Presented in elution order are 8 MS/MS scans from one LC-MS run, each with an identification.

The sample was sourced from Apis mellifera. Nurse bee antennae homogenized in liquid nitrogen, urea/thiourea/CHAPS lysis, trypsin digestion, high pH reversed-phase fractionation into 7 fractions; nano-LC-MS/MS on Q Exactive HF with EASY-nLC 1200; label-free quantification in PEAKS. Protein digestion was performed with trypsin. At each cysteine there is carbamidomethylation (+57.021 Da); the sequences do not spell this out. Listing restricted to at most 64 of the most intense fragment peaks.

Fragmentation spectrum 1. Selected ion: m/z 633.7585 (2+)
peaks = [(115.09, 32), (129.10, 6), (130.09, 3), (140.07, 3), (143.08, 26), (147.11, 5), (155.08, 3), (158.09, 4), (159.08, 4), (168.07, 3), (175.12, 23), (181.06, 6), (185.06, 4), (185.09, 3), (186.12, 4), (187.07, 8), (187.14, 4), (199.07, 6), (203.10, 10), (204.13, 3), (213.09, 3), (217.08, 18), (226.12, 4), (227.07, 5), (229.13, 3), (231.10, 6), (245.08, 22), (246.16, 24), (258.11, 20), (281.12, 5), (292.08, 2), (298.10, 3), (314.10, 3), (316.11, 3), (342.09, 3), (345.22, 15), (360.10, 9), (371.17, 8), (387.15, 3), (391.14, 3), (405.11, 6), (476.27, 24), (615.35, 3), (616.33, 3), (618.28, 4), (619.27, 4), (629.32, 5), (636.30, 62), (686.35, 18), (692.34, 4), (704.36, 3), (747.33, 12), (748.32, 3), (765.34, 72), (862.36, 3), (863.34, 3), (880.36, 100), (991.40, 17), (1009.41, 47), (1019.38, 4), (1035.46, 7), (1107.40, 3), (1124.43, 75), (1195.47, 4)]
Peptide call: AADEDECMVAR - 99%
Modified residues: only the fixed ones; Molecular formula: C48H79N15O21S2; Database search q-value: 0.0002
Marked peaks: y(1) = 175.12 | y(2) = 246.16 | y(3) = 345.22 | y(4) = 476.27 | y(5) = 636.30 | y(6) = 765.34 | y(7) = 880.36 | y(8) = 1009.41 | y(9) = 1124.43 | y(10) = 1195.47 | b(2) = 143.08 | b(3) = 258.11 | b(4) = 387.15 | y(1)-17 = 158.09 | y(2)-17 = 229.13 | y(5)-17 = 619.27 | y(6)-18 = 747.33 | y(6)-17 = 748.32 | y(7)-18 = 862.36 | y(7)-17 = 863.34 | y(8)-18 = 991.40 | y(9)-17 = 1107.40 | a(2) = 115.09 | int. AD-28 = 159.08 | int. AD = 187.07 | int. DE-28 = 217.08 | int. DE-18 = 227.07 | int. DE = 245.08 | int. CM = 292.08 | int. ADE-18 = 298.10 | int. ADE = 316.11 | int. DED-18 = 342.09 | int. DED = 360.10 | int. CMV = 391.14 | int. DEC = 405.11

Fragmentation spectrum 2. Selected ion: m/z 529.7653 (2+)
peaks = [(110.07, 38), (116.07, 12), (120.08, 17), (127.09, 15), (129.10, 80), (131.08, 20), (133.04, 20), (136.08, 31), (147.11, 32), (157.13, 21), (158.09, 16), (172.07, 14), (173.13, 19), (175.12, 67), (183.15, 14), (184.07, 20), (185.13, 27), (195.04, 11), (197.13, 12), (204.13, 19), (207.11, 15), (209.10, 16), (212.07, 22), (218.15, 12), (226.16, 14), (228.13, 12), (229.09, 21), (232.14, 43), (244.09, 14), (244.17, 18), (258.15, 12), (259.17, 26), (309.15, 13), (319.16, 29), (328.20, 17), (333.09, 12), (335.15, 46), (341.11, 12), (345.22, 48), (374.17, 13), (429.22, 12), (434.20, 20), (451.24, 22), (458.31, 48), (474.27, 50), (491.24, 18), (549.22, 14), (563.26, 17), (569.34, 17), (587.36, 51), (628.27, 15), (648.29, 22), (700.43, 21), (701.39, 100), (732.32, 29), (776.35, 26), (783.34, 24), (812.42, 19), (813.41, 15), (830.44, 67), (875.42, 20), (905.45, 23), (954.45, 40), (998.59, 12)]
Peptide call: NNENEILGR - 99%
Modified residues: none; Molecular formula: C42H71N15O17; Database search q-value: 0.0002; Protein: 3'(2'),5'-bisphosphate nucleotidase 1 (LOC411106, A0A7M7IQ21); Position in protein: 162-170; Protein's organism: Apis mellifera
Marked peaks: y(1) = 175.12 | y(2) = 232.14 | y(3) = 345.22 | y(4) = 458.31 | y(5) = 587.36 | y(6) = 701.39 | y(7) = 830.44 | b(2) = 229.09 | y(1)-17 = 158.09 | y(3)-17 = 328.20 | y(5)-18 = 569.34 | y(7)-18 = 812.42 | y(7)-17 = 813.41 | b(2)-17 = 212.07 | b(3)-17 = 341.11

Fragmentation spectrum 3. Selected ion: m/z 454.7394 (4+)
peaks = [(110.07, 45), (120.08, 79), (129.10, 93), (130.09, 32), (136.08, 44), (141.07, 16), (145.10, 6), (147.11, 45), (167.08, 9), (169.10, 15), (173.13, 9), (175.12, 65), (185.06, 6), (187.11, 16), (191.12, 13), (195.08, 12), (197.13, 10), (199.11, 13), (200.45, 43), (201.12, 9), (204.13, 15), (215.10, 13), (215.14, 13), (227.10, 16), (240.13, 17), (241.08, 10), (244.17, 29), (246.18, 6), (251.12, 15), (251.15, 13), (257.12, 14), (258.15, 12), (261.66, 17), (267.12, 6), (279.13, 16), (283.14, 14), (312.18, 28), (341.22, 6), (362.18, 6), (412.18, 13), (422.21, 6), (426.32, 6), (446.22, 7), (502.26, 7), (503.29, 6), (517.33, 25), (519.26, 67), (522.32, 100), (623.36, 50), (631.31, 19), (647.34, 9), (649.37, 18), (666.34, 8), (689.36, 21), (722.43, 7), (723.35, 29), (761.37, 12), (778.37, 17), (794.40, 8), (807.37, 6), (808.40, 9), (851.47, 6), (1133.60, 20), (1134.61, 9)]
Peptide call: VDNPEKPGQEVTPIHR - 99%
Modified residues: none; Molecular formula: C78H126N24O26; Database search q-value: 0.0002; Protein: Small ribosomal subunit protein uS10 (726013, A0A7M7FY84); Position in protein: 6-21; Protein's organism: Apis mellifera
Marked peaks: y(1) = 175.12 | y(2) = 312.18 | y(4) = 522.32 | y(4)^2 = 261.66 | y(5) = 623.36 | y(6) = 722.43 | y(7) = 851.47 | y(10) = 1133.60 | b(2) = 215.10 | a(2) = 187.11 | int. PGQ = 283.14 | int. PGQE = 412.18 | imm(H) = 110.07

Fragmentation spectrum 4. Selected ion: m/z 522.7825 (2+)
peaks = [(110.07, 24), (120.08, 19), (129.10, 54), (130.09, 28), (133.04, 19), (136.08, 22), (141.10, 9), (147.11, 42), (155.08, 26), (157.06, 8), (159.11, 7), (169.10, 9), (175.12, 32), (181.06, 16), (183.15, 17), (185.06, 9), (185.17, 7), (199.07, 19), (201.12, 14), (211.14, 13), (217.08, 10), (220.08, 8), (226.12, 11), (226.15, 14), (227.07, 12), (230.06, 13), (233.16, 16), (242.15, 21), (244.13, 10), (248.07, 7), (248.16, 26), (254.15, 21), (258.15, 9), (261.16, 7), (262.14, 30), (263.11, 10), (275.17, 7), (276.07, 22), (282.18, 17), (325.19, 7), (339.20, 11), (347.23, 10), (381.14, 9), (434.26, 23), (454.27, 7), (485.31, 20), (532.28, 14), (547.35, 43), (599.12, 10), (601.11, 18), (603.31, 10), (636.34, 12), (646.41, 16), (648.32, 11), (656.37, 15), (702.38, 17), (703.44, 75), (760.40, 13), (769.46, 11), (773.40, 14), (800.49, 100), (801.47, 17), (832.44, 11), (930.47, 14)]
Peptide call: EDPGVLSVTK - 99%
Modified residues: none; Molecular formula: C45H77N11O17; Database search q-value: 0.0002; Protein: Transaldolase (LOC413867, A0A7M7GSI8); Position in protein: 240-249; Protein's organism: Apis mellifera
Marked peaks: y(1) = 147.11 | y(2) = 248.16 | y(3) = 347.23 | y(4) = 434.26 | y(5) = 547.35 | y(6) = 646.41 | y(7) = 703.44 | y(8) = 800.49 | y(1)-18 = 129.10 | y(1)-17 = 130.09 | b(2)-18 = 227.07 | b(4)-18 = 381.14 | a(2) = 217.08 | int. PGV = 254.15 | int. PGVLS = 454.27

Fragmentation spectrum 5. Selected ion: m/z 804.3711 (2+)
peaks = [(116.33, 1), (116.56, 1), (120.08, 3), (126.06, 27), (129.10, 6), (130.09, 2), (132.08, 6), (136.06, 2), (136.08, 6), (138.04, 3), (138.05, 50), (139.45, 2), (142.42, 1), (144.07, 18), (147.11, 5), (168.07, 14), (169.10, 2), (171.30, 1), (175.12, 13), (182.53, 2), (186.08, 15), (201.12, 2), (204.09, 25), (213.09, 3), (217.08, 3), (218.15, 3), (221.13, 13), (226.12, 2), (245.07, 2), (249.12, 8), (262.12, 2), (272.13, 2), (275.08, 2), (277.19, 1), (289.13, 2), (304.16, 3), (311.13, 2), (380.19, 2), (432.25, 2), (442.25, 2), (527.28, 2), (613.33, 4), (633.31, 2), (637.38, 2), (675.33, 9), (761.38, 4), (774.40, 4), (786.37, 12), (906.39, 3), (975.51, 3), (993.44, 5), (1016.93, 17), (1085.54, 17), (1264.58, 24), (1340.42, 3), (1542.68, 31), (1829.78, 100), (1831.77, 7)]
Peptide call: TFNCPDVVNEDAVK - 90%
Modified residues: only the fixed ones; Molecular formula: C68H106N18O25S; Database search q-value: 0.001; Protein: Phosphotransferase (LOC408818, A0A7M7M0H8); Position in protein: 176-189; Protein's organism: Apis mellifera
Marked peaks: y(1) = 147.11 | y(4) = 432.25 | y(6) = 675.33 | y(7) = 774.40 | y(10) = 1085.54 | b(2) = 249.12 | y(1)-18 = 129.10 | y(1)-17 = 130.09 | a(2) = 221.13 | imm(F) = 120.08

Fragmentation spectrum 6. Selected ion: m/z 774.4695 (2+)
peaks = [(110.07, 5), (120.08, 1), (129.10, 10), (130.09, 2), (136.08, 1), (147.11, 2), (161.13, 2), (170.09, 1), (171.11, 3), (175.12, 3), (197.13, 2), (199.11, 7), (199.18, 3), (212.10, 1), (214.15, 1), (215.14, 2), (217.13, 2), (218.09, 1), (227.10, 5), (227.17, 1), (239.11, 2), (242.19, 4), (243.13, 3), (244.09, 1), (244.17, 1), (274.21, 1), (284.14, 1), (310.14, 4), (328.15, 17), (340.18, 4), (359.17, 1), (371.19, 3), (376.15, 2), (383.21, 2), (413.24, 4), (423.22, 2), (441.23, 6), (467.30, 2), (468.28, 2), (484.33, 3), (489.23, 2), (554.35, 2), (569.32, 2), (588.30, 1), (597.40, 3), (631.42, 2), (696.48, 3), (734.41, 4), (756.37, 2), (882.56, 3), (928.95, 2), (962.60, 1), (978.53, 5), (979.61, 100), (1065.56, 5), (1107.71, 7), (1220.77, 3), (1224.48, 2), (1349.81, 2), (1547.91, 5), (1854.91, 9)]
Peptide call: TPELKPWVLPVIR - 99%
Modified residues: none; Molecular formula: C75H122N18O17; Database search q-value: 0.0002; Protein: Aspartate aminotransferase (LOC727622, A0A7M7MV57); Position in protein: 41-53; Protein's organism: Apis mellifera
Marked peaks: y(1) = 175.12 | y(4) = 484.33 | y(5) = 597.40 | y(6) = 696.48 | y(7) = 882.56 | y(8) = 979.61 | y(9) = 1107.71 | y(9)^2 = 554.35 | y(10) = 1220.77 | y(11) = 1349.81 | b(2) = 199.11 | b(3) = 328.15 | b(4) = 441.23 | b(5) = 569.32 | y(4)-17 = 467.30 | y(8)-17 = 962.60 | b(3)-18 = 310.14 | b(4)-18 = 423.22 | a(2) = 171.11 | a(4) = 413.24 | int. PV = 197.13 | int. EL-28 = 215.14 | int. PE = 227.10 | int. LK = 242.19 | int. EL = 243.13 | int. PW = 284.14 | int. PEL = 340.18 | int. PWV = 383.21 | int. PELK = 468.28

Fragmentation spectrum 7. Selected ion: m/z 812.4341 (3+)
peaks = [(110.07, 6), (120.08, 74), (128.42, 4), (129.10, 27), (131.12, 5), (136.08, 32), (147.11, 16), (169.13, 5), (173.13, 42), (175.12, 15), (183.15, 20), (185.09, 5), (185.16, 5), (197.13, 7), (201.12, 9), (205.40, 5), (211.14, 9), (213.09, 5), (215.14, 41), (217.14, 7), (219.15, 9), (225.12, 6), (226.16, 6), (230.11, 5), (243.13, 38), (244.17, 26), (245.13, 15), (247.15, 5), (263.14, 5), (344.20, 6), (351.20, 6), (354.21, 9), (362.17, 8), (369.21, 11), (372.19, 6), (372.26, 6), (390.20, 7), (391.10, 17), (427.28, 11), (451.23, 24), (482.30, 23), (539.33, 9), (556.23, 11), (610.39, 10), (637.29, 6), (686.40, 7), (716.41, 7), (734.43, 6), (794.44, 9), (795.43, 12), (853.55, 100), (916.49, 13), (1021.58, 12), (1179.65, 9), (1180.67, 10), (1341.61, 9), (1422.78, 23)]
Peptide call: ELFVDPQTNDFYLPGTIIKPK - 90%
Modified residues: none; Molecular formula: C115H175N25O33; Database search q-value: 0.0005; Protein: Glutathione hydrolase 1 proenzyme isoform X1 (726158, A0A7M7IKA8); Position in protein: 291-311; Protein's organism: Apis mellifera
Marked peaks: y(1) = 147.11 | y(2) = 244.17 | y(3) = 372.26 | y(8) = 853.55 | y(8)^2 = 427.28 | y(16)^2 = 916.49 | b(2) = 243.13 | b(3) = 390.20 | y(1)-18 = 129.10 | y(2)-18 = 226.16 | y(14)-17^2 = 795.43 | b(2)-18 = 225.12 | b(3)-18 = 372.19 | a(2) = 215.14 | int. LP-28 = 183.15 | int. DP-28 = 185.09 | int. LP = 211.14 | int. DP = 213.09 | int. QT = 230.11 | int. FVD = 362.17 | int. LPGT = 369.21 | int. PGTII = 482.30 | int. PQTND = 556.23 | int. PGTIIK = 610.39 | imm(F) = 120.08 | imm(Y) = 136.08

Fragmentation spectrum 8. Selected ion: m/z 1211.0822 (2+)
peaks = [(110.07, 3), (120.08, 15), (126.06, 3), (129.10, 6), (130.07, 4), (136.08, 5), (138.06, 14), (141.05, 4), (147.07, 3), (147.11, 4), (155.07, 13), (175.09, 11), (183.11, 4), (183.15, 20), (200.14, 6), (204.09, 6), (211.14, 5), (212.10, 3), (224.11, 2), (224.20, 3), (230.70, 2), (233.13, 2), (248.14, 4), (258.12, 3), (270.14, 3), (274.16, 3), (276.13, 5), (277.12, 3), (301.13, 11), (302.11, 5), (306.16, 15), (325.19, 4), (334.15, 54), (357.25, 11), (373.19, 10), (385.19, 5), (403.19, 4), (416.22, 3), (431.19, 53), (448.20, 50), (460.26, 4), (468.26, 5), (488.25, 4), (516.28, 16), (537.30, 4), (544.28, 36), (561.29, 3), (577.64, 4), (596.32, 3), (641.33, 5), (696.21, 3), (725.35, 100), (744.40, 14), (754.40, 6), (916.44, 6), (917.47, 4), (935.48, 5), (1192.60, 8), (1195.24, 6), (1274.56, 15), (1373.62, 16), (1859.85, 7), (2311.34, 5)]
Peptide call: FWNIPLNYVNEDGDWSNPIK - 90%
Modified residues: none; Molecular formula: C113H157N27O33; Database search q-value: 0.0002; Protein: Thyrotropin-releasing hormone-degrading ectoenzyme isoform X1 (LOC724612, A0A7M7MKQ6); Position in protein: 688-707; Protein's organism: Apis mellifera
Marked peaks: y(1) = 147.11 | y(3) = 357.25 | y(6) = 744.40 | y(8) = 916.44 | y(11) = 1274.56 | y(12) = 1373.62 | b(2) = 334.15 | b(3) = 448.20 | b(4) = 561.29 | y(1)-18 = 129.10 | b(6)-17 = 754.40 | a(2) = 306.16 | int. NIP = 325.19 | int. PLNY = 488.25 | imm(F) = 120.08 | imm(Y) = 136.08